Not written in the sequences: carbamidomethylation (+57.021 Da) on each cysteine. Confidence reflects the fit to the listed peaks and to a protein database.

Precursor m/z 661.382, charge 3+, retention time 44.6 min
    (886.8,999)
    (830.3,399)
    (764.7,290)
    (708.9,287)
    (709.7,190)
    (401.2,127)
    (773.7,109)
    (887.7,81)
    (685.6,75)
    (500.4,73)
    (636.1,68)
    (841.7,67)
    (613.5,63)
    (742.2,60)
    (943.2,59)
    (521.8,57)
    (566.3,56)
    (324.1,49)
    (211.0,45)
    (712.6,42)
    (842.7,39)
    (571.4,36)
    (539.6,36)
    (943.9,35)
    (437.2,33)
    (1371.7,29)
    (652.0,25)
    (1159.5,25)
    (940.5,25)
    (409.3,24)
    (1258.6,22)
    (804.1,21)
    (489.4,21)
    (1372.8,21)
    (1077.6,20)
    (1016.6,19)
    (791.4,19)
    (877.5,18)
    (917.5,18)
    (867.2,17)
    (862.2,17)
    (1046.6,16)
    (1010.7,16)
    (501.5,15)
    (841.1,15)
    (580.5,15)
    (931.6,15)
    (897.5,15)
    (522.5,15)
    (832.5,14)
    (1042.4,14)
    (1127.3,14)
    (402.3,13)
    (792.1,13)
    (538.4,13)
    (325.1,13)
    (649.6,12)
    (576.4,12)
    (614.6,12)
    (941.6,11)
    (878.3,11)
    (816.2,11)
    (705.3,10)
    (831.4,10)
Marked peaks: 401.2 y3 | 500.4 y4 | 613.5 y5 | 712.6 y6 | 940.5 y8 | 539.6 y9^2+ | 708.9 y12^2+ | 773.7 y13^2+ | 830.3 y14^2+ | 886.8 y15^2+ | 943.2 y16^2+ | 211.0 b2 | 324.1 b3 | 437.2 b4 | 566.3 b5 | 521.8 b9^2+ | 571.4 b10^2+ | 636.1 b11^2+ | 685.6 b12^2+ | 742.2 b13^2+ | 409.3 a4 | 764.7 y13-H2O^2+ or y13-NH3^2+ | 402.3 y3 M+1 | 501.5 y4 M+1 | 614.6 y5 M+1 | 941.6 y8 M+1
Rank 1: PILLEPIEHVEVLVPER
Certainty: confident
Also possible: none
Chemical formula: C92H152N22O26 | Explained intensity: 76% | Backbone bonds with an ion: 12 of 16 | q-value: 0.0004 | Species: Anaerotignum neopropionicum | Measured neutral mass: 1981.124 Da | Order not shown by the fragments: P6-E8, P15-R17

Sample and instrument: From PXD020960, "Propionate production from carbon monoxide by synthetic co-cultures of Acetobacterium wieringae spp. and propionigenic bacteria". Organisms in this study: Acetobacterium wieringae and Anaerotignum neopropionicum DSM 3847. Experimental condition: strain: Acetobacterium wieringae strain JM + Anaerotignum neopropionicum DSM 3847; material: cell pellet; treatment: carbon monoxide with 20 mM acetate; medium: basal medium with 1 mM formate, 0.1 g/L yeast extract, 20 mM acetate, CO/N2/CO2 (50:30:20) headspace; time: day 15; extract: SDS lysate, in-gel trypsin digest; fraction: gel slice 1. The digest was prepared with trypsin. Recorded with CID fragmentation (instrument: LTQ Orbitrap). MS2 resolution: low (0.5 m/z tolerance).